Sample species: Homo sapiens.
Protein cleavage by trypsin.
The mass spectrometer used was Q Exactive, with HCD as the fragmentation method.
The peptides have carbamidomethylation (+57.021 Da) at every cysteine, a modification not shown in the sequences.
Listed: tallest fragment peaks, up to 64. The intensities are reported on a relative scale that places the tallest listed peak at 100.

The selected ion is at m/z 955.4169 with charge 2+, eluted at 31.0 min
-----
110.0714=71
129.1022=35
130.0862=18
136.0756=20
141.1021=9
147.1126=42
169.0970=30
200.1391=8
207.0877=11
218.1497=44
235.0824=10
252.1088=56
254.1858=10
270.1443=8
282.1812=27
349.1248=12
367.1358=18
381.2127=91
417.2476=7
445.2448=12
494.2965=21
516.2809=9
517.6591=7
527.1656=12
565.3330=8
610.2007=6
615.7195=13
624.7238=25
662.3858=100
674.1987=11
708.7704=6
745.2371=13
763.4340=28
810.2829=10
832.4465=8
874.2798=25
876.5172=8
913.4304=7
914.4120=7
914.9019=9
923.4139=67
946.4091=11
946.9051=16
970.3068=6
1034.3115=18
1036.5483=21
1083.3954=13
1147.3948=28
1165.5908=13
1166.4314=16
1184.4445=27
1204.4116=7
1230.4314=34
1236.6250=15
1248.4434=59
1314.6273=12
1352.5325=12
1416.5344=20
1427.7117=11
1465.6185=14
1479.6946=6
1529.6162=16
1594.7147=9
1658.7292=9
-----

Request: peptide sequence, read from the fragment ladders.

With a charge of 2+, the precursor at m/z 955.4169 amounts to 1908.819 Da as a neutral molecule.

Here is the y series, read from the C-terminus and starting from water plus a proton (19.018):
y1 147.1126: +128.0948 = K
y2 218.1497: +71.0371 = A
y3 381.2127: +163.0630 = Y
y4 494.2965: +113.0838 = L/I
y5 565.3330: +71.0365 = A
y6 662.3858: +97.0528 = P
y7 763.4340: +101.0482 = T
y8 876.5172: +113.0832 = L/I
y9 1036.5483: +160.0311 = C(+57.02)
y10 1165.5908: +129.0425 = E
y11 1236.6250: +71.0342 = A
y? 1658.7292: +422.1042 = an unread stretch
What remains between the final y ion and the whole peptide (MH+)? 251.10 = a gap (could be H + N, in either order)

b series | from N-terminus | start H+ (1.007):
b2 252.1088: +251.1015 = a gap (could be H + N, in either order)
b3 367.1358: +115.0270 = perhaps D
b4 527.1656: +160.0298 = C(+57.02)
b5 674.1987: +147.0331 = M(+15.99)
b6 745.2371: +71.0384 = A
b7 874.2798: +129.0427 = E
b8 1034.3115: +160.0317 = C(+57.02)
b9 1147.3948: +113.0833 = L/I
b10 1248.4434: +101.0486 = T
b12 1416.5344: +168.0910 = a gap (could be A + P, in either order)
b13 1529.6162: +113.0818 = L/I
Subtract the last b ion from the whole peptide (MH+, less water): 362.20 = an unread stretch

What the steps support is (251.1015 Da)(115.0270 Da)CM(+15.99)AECLTPALYAK; they leave the rest open. Any L could be I.

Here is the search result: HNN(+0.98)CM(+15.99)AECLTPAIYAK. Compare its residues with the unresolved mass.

The gap of 251.1015 is HN, calculated 251.102.
The gap of 115.0270 is N(+0.98), calculated 115.027.
Peptide mass: 1908.817 Da (calculated).

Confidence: 99%
Ion assignments:
H immonium	110.0714
y1-18	129.1022
y1-17	130.0862
Y immonium	136.0756
internal PA-28	141.1021
y1	147.1126
internal PA	169.0970
y2-18	200.1391
y2	218.1497
b2-17	235.0824
b2	252.1088
internal TPA	270.1443
internal PAI	282.1812
b3-18	349.1248
b3	367.1358
y3	381.2127
internal PAIY	445.2448
y4	494.2965
internal PAIYA	516.2809
b8(2+)	517.6591
b4	527.1656
y5	565.3330
b5-64	610.2007
b10-18(2+)	615.7195
b10(2+)	624.7238
y6	662.3858
b5	674.1987
b12(2+)	708.7704
b6	745.2371
y7	763.4340
b7-64	810.2829
b7	874.2798
y8	876.5172
p-64(2+)	923.4139
p-18(2+)	946.4091
p-17(2+)	946.9051
b8-64	970.3068
b8	1034.3115
y9	1036.5483
b9-64	1083.3954
b9	1147.3948
y10	1165.5908
b10-64	1184.4445
b10-18	1230.4314
y11	1236.6250
b10	1248.4434
b12-64	1352.5325
b12	1416.5344
b13-64	1465.6185
y13-64	1479.6946
b13	1529.6162
y14-64	1594.7147
y14	1658.7292